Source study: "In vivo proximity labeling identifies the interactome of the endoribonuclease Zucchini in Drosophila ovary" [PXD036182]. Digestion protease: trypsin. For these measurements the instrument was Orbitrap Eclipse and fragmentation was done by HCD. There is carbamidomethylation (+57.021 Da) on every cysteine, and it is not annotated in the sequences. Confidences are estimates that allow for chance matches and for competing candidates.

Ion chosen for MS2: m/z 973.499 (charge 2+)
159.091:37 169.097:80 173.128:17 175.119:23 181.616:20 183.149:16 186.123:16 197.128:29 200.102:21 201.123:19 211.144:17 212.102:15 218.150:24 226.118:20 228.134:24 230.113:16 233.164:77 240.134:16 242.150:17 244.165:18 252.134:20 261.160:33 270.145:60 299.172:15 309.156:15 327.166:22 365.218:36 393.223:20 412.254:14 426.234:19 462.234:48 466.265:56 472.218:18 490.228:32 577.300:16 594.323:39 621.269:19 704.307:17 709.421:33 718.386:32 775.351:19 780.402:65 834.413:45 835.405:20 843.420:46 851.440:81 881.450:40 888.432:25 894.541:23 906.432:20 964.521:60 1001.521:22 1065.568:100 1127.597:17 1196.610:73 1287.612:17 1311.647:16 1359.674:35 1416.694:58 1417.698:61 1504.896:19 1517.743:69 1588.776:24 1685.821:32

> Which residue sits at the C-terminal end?
K, lysine.

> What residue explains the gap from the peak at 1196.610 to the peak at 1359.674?
The gap amounts to 163.064; the matching residue is tyrosine (Y) at residue mass 163.063.

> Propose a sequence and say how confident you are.
LFPATGYMTLAWQTFAK
How sure: secure

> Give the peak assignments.
- y2, 218.150
- y3, 365.218
- y4, 466.265
- y5, 594.323
- y6, 780.402
- y7, 851.440
- y8, 964.521
- y9, 1065.568
- y10, 1196.610
- y11, 1359.674
- y12, 1416.694
- y13, 1517.743
- y14, 1588.776
- y15, 1685.821
- y15^2, 843.420
- b2, 261.160
- y2-NH3, 201.123
- y5-NH3, 577.300
- y7-NH3, 834.413
- a2, 233.164
- int(PA), 169.097
- int(QT-H2O), 212.102
- int(QT), 230.113
- int(PAT-H2O), 252.134
- int(PAT), 270.145
- int(PATG), 327.166
- int(PATGY), 490.228
- int(PATGYM), 621.269
- W immonium, 159.091
- y12+i, 1417.698

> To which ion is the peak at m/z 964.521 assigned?
The peak at m/z 964.521 is assigned to y8, which represents the last 8 residues (LAWQTFAK), charge 1+.

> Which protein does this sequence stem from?
Fatty acid synthase (FASN1, B7Z001), residues 1020 to 1036 (other genes whose proteins hold it: 1).